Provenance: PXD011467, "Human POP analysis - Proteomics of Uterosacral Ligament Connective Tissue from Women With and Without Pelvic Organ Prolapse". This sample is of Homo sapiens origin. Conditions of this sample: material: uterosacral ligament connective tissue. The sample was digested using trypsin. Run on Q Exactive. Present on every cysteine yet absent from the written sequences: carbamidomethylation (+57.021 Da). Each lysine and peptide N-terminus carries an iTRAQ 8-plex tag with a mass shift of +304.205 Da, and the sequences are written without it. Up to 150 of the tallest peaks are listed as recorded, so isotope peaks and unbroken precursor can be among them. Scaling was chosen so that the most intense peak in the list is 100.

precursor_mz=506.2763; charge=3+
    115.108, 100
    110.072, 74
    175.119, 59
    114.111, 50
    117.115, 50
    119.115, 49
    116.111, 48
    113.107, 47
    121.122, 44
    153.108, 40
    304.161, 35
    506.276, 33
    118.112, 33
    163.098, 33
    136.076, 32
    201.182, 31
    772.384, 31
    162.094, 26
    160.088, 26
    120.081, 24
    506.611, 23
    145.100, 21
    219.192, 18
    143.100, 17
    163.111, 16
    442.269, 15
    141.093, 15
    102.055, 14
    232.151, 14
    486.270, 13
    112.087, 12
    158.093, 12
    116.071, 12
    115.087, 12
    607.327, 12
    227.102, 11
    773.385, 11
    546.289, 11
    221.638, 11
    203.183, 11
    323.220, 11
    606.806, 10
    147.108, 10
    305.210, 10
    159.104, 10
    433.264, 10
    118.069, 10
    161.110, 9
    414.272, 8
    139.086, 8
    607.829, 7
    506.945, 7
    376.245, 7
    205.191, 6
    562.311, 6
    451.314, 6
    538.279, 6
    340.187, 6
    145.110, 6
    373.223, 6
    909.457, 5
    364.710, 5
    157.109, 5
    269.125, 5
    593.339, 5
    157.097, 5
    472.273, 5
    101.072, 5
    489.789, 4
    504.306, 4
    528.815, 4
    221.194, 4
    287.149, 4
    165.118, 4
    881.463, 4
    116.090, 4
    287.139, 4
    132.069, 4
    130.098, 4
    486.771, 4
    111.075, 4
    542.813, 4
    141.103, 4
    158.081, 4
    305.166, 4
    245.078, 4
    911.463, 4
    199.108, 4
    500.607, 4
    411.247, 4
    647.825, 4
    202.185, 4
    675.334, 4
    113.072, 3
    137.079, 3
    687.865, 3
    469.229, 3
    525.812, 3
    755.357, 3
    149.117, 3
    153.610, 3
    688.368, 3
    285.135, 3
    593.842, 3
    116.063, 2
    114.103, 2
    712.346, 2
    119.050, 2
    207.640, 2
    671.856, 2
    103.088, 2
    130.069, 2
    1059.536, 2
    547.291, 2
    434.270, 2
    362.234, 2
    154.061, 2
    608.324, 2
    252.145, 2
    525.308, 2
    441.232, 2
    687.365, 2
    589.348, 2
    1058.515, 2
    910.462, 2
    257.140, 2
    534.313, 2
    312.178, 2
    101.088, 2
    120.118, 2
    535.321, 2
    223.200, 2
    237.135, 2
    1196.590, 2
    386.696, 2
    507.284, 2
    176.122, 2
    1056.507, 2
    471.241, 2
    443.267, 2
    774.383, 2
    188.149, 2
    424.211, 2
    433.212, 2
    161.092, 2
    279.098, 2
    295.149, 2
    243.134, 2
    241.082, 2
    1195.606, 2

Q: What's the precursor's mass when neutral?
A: Taking the proton mass 1.00728 off the m/z and then multiplying by 3 gives 1515.807 Da.

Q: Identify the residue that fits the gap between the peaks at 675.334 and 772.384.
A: A gap of 97.050 fits proline (P), residue mass 97.053.

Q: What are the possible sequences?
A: HFRPELEER - firm

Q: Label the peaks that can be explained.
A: 175.119 = y1 +R; 304.161 = y2 +E; 546.289 = y4 +LE; 675.334 = y5 +E; 772.384 = y6 +P; 386.696 = y6++; 538.279 = y8++ +FR; 442.269 = b1 +H; 221.638 = b1++; 589.348 = b2 +F; 373.223 = b3++ +R; 486.270 = b5++ +PE; 542.813 = b6++ +L; 607.327 = b7++ +E; 671.856 = b8++ +E; 157.109 = y1-H2O; 158.093 = y1-NH3; 287.139 = y2-NH3; 755.357 = y6-NH3; 911.463 = y7-NH3; 1058.515 = y8-NH3; 364.710 = b3-NH3++; 414.272 = a1; 500.607 = prec-NH3+++; 506.276 = prec+++; 340.187 = internal-PEL; 469.229 = internal-PELE; 102.055 = imm. E; 110.072 = imm. H; 112.087 = imm. R-NH3; 305.210 = whole tag; 113.107 = tag reporter; 114.103 = tag reporter; 114.111 = tag reporter; 115.108 = tag reporter; 116.111 = tag reporter; 117.115 = tag reporter; 118.112 = tag reporter; 119.115 = tag reporter; 120.118 = tag reporter; 121.122 = tag reporter; 111.075 = imm. H isotope; 176.122 = y1 isotope; 305.166 = y2 isotope; 486.771 = b5++ isotope; 506.611 = prec+++ isotope; 506.945 = prec+++ 2nd isotope; 507.284 = prec+++ 3rd isotope; 547.291 = y4 isotope; 607.829 = b7++ isotope; 773.385 = y6 isotope; 774.383 = y6 2nd isotope

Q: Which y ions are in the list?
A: y1, y2, y4, y5, y6 and y8.

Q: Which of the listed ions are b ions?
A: b1, b2, b3, b5, b6, b7 and b8.

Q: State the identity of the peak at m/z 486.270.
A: mz=486.270; ion=b5++; description=the first 5 residues (HFRPE), charge 2+